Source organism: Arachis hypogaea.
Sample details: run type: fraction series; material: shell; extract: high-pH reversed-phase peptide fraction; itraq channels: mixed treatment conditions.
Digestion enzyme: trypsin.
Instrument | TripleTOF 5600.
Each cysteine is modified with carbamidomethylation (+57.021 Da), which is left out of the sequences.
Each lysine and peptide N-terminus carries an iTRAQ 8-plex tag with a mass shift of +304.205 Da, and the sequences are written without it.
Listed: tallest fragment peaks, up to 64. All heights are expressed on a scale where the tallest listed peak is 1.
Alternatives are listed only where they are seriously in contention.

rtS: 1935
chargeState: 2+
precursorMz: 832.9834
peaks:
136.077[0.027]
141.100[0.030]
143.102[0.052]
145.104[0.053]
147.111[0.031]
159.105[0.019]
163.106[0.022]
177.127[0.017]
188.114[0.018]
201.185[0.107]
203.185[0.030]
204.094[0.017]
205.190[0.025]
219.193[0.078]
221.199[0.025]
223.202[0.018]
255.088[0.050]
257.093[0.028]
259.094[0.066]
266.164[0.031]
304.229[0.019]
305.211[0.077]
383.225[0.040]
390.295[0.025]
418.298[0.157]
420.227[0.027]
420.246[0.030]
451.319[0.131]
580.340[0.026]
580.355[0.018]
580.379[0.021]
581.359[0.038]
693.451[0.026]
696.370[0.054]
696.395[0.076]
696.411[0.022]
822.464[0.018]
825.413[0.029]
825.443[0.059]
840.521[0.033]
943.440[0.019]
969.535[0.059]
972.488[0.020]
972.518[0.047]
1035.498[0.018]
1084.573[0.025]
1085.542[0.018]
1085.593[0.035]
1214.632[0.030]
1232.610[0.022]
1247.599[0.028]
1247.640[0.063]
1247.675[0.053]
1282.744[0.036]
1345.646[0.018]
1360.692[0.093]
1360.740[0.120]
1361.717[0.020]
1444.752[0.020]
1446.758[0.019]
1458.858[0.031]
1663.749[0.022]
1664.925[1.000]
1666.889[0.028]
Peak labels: 136.077 -> imm Y | 305.211 -> tag ion | 390.295 -> a1 | 418.298 -> b1 | 451.319 -> y1 | 580.355 -> y2 | 581.359 -> b2 | 693.451 -> y3 | 696.395 -> b3 | 825.443 -> b4 | 840.521 -> y4 | 972.488 -> b5 | 1084.573 -> y6 | 1085.593 -> b6 | 1214.632 -> b7 | 1247.640 -> y7
Leading candidate: IYDEFLEK
Match confidence: very strong, 99%
Modified residues: only the fixed ones | Formula: C64[13C]14H121N15[15N]2O22 | Monoisotopic mass: 1663.9282 Da | Precursor error: +14.4 ppm | Bonds covered: 7 of 7 | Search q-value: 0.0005 | Protein match: aldehyde dehydrogenase (NAD(+)) (Ahy_B01g054897, A0A445AUI1) | Taxon: Arachis hypogaea | Observed mass: 1663.952 Da | Order not fixed by the main ion series: none